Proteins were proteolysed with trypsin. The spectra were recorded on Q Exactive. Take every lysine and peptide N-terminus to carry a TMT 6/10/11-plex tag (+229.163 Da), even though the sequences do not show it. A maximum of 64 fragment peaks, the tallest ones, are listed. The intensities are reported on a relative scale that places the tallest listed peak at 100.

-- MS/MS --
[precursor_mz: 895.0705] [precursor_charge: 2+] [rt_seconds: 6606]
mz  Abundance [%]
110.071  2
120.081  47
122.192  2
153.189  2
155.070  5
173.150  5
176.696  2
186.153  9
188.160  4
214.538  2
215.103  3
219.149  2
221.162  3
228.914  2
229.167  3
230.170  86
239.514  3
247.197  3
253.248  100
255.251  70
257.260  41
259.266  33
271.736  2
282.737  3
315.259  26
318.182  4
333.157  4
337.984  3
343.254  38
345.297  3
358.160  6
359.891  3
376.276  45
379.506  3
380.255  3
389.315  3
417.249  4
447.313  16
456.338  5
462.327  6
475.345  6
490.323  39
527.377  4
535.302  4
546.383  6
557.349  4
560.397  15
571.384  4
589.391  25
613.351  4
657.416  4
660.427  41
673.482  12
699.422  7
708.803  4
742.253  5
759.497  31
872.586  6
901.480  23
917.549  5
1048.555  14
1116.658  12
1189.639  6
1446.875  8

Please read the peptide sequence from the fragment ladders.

The precursor ion at m/z 895.0705 carries charge 2+, so its neutral mass is 1788.126 Da.

y series, read from the C-terminus, beginning at water plus a proton (19.018):
y1 376.276: +357.258 = K(+229.16)
y2 447.313: +71.037 = A
y3 560.397: +113.084 = L/I
y4 673.482: +113.085 = L/I
y6 917.549: +244.067 = possibly D + E
y? 1446.875: +529.326 = a gap, not read here
Subtracting the last y ion from MH+: 342.26 = L/I with the terminal +229.16

b-ion series, N-terminus onward, starting at 1.007 (a proton):
b1 343.254: +342.247 = L/I with the terminal +229.16
b2 490.323: +147.069 = F
b3 589.391: +99.068 = V
b4 660.427: +71.036 = A
b5 759.497: +99.070 = V
b6 872.586: +113.089 = L/I
b8 1116.658: +244.072 = possibly D + E, or M(+15.99) + P

Partial sequence: LFVAVL(244.072 Da)LLAK. Each L may be isoleucine.

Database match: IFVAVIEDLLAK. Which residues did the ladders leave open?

Gap 244.072 -> ED (244.070)
Total: 1788.117 Da calculated, 1788.126 Da from the precursor.

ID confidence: very strong
Peak assignments: 120.081 is F immonium; 230.170 is whole tag; 315.259 is a1+; 318.182 is internal FVA; 343.254 is b1+; 358.160 is internal IED; 376.276 is y1+; 417.249 is internal FVAV; 447.313 is y2+; 462.327 is a2+; 490.323 is b2+; 560.397 is y3+; 571.384 is b3-H2O+; 589.391 is b3+; 660.427 is b4+; 673.482 is y4+; 759.497 is b5+; 872.586 is b6+; 917.549 is y6+; 1116.658 is b8+; 1446.875 is y11+